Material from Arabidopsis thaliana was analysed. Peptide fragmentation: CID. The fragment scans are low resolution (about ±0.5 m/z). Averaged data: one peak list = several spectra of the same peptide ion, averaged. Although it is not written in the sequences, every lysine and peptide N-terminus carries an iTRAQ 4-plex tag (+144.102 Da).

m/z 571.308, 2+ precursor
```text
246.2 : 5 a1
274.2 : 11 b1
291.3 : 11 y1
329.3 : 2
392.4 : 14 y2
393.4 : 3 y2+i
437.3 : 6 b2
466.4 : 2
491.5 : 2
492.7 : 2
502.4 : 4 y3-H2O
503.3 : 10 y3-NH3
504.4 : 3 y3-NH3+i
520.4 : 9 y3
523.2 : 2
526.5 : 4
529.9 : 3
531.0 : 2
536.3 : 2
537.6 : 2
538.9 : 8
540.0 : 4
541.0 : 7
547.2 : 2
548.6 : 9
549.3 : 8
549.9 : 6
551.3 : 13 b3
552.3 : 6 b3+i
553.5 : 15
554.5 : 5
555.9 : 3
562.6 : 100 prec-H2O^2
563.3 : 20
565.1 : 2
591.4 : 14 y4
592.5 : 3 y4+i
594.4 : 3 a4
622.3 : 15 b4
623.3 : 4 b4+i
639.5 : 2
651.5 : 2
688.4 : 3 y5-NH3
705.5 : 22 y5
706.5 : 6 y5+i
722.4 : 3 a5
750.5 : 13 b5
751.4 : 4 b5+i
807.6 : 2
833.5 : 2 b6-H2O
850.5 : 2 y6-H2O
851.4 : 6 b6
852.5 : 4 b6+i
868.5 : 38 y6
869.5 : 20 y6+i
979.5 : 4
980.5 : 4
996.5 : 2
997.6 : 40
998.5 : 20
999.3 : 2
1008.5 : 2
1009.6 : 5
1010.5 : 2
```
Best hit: EYNAQTK
Reliability: near certain
Calculated mass: 1140.6019 Da
Backbone bonds with an ion: 6 of 6
Source protein: Plastidial pyruvate kinase 2 (PKP2, Q9FLW9)
Residues: 160-166
Organism: Arabidopsis thaliana